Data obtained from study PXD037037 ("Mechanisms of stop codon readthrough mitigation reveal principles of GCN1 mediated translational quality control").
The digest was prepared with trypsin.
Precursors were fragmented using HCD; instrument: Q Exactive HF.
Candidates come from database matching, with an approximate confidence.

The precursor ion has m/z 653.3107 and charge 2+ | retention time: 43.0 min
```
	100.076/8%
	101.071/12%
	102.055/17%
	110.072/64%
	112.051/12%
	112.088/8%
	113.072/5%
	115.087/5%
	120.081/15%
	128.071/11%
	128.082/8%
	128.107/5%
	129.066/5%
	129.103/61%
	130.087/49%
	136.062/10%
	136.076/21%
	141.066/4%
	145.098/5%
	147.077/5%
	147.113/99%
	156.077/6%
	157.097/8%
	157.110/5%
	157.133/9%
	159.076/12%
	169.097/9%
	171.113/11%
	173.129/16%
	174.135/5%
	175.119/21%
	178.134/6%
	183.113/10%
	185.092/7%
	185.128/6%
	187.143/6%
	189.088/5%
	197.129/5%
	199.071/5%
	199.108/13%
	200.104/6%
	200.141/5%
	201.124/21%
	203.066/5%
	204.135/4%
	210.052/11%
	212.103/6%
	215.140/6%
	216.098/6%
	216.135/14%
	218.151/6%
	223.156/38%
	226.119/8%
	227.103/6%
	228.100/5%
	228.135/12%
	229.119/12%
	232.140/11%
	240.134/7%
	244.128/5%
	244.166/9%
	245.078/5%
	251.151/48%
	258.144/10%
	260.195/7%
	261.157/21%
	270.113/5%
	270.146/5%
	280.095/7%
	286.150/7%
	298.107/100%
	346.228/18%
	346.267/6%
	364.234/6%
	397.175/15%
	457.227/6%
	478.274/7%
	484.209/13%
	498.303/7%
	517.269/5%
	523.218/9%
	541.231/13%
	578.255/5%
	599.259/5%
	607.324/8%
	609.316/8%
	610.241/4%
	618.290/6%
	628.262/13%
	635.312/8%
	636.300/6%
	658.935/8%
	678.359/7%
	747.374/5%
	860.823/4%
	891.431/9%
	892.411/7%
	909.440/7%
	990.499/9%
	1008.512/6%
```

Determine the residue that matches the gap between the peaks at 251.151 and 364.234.
The distance between the peaks is 113.083, which fits the residue mass of leucine or isoleucine (L/I), 113.084.

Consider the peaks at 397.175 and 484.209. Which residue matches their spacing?
The gap is 87.034, which matches serine (S), residue mass 87.032.

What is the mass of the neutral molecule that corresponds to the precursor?
By the relation M = (m/z − 1.00728) × 2, M is 1304.607 Da.

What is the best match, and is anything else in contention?
HLLNEASGSVC[Trioxidation]K
Match probability: 90%
Other possibilities: -

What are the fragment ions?
102.055  imm E
110.072  imm H
129.103  y(1)-H2O
130.087  y(1)-NH3
141.066  internal AS-H2O
147.113  y(1)
159.076  internal AS
200.141  internal LN-CO
216.098  internal ASG
223.156  a(2)
226.119  internal GSV-H2O
228.135  internal LN
244.128  internal GSV
251.151  b(2)
280.095  y(2)-H2O
298.107  y(2)
346.228  b(3)-H2O
364.234  b(3)
397.175  y(3)
478.274  b(4)
484.209  y(4)
523.218  y(5)-H2O
541.231  y(5)
607.324  b(5)
628.262  y(6)
678.359  b(6)
747.374  b(7)-H2O
891.431  b(9)-H2O
892.411  b(9)-NH3
909.440  b(9)
990.499  b(10)-H2O
1008.512  b(10)

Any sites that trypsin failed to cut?
No, none.